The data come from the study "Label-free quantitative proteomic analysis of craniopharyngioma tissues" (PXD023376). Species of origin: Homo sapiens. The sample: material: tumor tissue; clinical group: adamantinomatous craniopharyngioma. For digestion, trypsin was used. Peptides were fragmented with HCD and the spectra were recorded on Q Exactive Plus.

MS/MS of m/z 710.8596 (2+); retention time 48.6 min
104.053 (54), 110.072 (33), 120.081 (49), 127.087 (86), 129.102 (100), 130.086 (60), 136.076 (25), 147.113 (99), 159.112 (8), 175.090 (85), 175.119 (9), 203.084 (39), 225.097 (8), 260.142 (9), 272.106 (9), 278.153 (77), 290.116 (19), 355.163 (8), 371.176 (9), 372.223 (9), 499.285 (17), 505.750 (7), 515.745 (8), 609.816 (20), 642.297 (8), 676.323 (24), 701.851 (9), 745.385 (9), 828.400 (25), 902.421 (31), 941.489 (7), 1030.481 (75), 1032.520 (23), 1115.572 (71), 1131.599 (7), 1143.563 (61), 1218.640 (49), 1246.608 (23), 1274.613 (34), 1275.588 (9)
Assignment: AMSVMRPEQIMK
Estimated probability: 0.99
Molecular formula: C59H105N17O17S3; Bond coverage: 8 of 11; From protein: V-type proton ATPase 16 kDa proteolipid subunit c (ATP6V0C, P27449); Protein's organism: Homo sapiens; Order not shown by the fragments: A1-M2, M5-R6, P7-E8
Identified fragments: 104.053 is imm. M, 129.102 is y1-H2O, 130.086 is y1-NH3, 147.113 is y1, 175.090 is a2, 203.084 is b2, 260.142 is y2-H2O, 272.106 is b3-H2O, 278.153 is y2, 290.116 is b3, 355.163 is int(PEQ), 371.176 is b4-H2O, 515.745 is b9^2, 609.816 is y10^2, 676.323 is b6, 701.851 is precursor-H2O^2, 745.385 is y6, 902.421 is b8, 1030.481 is b9, 1032.520 is y8, 1115.572 is a10, 1131.599 is y9, 1143.563 is b10, 1218.640 is y10, 1246.608 is a11, 1274.613 is b11